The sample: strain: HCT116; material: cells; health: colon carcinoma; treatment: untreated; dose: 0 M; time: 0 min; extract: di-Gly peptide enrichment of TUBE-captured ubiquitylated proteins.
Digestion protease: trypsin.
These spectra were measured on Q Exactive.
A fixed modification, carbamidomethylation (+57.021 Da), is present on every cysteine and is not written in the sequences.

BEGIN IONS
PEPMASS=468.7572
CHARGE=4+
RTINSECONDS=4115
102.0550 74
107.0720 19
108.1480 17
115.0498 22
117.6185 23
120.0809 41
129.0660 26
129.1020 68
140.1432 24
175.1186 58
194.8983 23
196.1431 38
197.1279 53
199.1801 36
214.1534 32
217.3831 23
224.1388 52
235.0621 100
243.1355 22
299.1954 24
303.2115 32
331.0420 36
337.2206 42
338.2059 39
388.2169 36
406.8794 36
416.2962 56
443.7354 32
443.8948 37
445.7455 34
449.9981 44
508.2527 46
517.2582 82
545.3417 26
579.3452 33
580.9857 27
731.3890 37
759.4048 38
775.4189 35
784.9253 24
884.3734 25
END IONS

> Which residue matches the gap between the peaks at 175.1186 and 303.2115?
The two peaks differ by 128.0929; this matches lysine (K), residue mass 128.0950.

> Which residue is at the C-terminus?
Arginine (R).

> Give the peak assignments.
175.1186: y1 +R, 303.2115: y2 +K, 416.2962: y3 +L, 545.3417: y4 +E, 775.4189: y6 +TE, 388.2169: y6++, 517.2582: y8++ +EE, 759.4048: y11++ +LEK[+114.0429], 443.7354: y7-H2O++, 508.2527: y8-H2O++, 224.1388: b2-H2O, 337.2206: b3-H2O, 338.2059: b3-NH3, 579.3452: b5-H2O, 214.1534: a2, 102.0550: imm(E)

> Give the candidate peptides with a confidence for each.
QIILEK[+114.0429]EETEELKR
Est. probability: 0.99
Runners-up: n/a